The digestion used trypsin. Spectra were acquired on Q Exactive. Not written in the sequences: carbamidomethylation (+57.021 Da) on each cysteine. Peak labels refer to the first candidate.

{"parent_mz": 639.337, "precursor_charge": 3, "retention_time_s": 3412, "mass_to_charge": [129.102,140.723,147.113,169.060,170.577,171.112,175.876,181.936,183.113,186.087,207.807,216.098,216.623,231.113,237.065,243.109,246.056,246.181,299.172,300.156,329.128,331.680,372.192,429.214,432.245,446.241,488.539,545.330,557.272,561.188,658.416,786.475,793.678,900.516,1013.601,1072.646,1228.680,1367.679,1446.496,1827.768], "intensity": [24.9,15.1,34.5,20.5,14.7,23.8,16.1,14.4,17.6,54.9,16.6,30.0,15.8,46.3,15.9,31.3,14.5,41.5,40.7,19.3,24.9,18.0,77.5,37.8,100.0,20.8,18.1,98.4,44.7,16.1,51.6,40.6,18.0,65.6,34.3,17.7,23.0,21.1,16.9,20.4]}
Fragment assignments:
432.245: y_4
545.330: y_5
372.192: b_3
900.516: y_8
186.087: int(GQ)
658.416: y_6
231.113: a_2
557.272: b_5
246.181: y_2
299.172: int(LGQ)
786.475: y_7
429.214: b_4
147.113: y_1
1013.601: y_9
243.109: int(NQ)
216.098: int(SQ)
129.102: y_1-H2O
171.112: int(LG)
1228.680: y_11
446.241: int(FLGQ)
300.156: int(LGE)
Sequence: [Gln->pyro-Glu]-QFLGQMSQLNQLLGEVK - high, 99%
Molecular formula: C85H138N22O26S
Calculated mass: 1914.9873 Da
Explained intensity: 74%
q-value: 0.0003
Order not fixed by the main ion series: Q1-L3, S7-Q8, G14-E15